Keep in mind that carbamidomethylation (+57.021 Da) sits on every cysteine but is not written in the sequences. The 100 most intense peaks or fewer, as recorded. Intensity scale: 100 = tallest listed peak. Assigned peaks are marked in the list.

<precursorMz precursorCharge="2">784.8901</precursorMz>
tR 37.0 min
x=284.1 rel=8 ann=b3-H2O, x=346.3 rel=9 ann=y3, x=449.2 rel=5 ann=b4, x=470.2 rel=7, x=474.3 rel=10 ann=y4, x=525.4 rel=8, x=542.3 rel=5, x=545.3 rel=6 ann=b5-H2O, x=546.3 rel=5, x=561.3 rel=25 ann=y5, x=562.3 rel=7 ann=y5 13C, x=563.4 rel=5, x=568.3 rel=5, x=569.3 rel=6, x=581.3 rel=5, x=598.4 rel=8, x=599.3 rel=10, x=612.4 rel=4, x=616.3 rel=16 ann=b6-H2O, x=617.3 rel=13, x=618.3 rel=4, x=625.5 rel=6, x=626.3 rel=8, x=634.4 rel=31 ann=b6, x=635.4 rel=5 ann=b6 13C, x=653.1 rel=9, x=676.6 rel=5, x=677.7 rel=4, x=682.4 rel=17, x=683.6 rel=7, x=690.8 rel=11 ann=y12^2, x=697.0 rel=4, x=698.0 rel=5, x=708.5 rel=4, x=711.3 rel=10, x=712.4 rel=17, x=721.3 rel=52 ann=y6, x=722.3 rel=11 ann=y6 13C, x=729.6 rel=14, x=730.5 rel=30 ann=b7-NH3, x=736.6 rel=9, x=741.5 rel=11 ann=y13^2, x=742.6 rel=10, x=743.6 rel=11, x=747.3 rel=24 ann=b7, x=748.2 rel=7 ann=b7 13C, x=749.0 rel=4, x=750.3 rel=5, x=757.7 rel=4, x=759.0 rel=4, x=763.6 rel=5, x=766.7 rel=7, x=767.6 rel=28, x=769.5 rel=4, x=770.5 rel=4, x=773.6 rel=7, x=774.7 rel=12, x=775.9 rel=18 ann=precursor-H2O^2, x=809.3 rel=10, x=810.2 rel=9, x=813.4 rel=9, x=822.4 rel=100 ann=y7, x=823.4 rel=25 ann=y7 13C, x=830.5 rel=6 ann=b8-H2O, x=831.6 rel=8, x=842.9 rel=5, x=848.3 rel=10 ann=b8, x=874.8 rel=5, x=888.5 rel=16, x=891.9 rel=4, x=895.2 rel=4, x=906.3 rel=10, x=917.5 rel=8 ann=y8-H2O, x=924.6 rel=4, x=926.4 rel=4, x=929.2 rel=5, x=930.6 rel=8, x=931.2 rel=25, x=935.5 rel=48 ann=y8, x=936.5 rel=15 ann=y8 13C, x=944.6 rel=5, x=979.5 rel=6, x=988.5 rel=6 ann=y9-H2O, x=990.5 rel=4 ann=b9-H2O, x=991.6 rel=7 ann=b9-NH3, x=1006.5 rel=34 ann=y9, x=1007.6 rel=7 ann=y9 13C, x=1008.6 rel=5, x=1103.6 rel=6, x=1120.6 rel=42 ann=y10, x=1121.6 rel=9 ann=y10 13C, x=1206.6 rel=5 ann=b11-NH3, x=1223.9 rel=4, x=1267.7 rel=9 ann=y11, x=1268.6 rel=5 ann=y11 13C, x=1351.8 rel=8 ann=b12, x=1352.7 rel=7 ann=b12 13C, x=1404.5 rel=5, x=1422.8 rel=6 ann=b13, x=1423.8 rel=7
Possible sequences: {"STLFNALTCSQQAK": "near certain, 99%"}
PTMs: only the fixed ones | Formula: C66H109N19O23S | Mass error: -0.5 ppm | Matched intensity: 58% | Backbone bonds with an ion: 13 of 13 | From protein: GTP binding protein, putative (28H13.470, Q586V0)

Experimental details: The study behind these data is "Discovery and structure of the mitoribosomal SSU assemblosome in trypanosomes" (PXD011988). Taxonomy: Trypanosoma brucei brucei TREU927. Experimental condition: strain: TREU927; material: affinity-purified mitoribosomal small subunit assembly intermediate. Cleavage enzyme: trypsin. MS/MS acquired on LTQ Orbitrap Elite. Fragment m/z values are accurate only to about 0.5.